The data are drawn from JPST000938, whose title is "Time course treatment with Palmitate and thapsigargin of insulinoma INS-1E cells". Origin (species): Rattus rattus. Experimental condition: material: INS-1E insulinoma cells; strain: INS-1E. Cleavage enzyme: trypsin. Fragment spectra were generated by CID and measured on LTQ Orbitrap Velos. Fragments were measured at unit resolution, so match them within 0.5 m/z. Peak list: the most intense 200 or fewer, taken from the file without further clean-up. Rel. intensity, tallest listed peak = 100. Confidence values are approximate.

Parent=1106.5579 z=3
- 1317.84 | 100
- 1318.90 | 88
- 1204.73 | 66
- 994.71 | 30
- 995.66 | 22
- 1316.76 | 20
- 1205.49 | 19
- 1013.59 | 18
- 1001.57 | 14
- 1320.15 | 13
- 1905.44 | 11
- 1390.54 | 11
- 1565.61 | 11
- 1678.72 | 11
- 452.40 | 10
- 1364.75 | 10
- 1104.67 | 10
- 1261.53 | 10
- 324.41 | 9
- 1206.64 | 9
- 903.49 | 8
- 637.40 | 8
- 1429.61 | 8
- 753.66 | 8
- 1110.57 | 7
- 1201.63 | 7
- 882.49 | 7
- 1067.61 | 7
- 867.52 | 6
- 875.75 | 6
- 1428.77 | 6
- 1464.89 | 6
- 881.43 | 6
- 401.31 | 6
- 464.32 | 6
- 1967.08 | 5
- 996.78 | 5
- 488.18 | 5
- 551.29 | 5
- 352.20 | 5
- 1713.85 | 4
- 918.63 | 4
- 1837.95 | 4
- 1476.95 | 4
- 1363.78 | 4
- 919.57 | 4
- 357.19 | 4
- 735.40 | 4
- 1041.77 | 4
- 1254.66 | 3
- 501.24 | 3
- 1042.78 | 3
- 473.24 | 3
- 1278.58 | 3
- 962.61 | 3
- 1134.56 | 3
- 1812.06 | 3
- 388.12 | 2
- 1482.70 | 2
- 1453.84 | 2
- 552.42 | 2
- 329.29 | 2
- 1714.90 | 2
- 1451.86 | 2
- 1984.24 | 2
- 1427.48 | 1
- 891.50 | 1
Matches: {"[iTRAQ8plex]-M[Oxidation]GQPM[Oxidation]LPILPPQLDSNDSETEDATLLR": "99%"}
Modified residues: an iTRAQ 8-plex tag on the N-terminus, oxidation on M1 and oxidation on M5
Molecular formula: C134[13C]7H233N36[15N]O50S2
Calculated mass: 3316.6474 Da
Intensity explained: 53%
Bonds covered: 12 of 26
From protein: peptidylprolyl isomerase (Fkbp15, A0A8I6A7U0)
Residues: 371-397
Annotated peaks: [(1317.84, "b_9"), (1318.90, "b_9 isotope"), (1204.73, "b_8"), (994.71, "b_6"), (995.66, "b_6 isotope"), (1565.61, "y_14"), (1678.72, "y_15"), (452.40, "b_1"), (637.40, "b_3"), (881.43, "b_5"), (401.31, "y_3"), (918.63, "y_8"), (1363.78, "y_12"), (1134.56, "y_10")]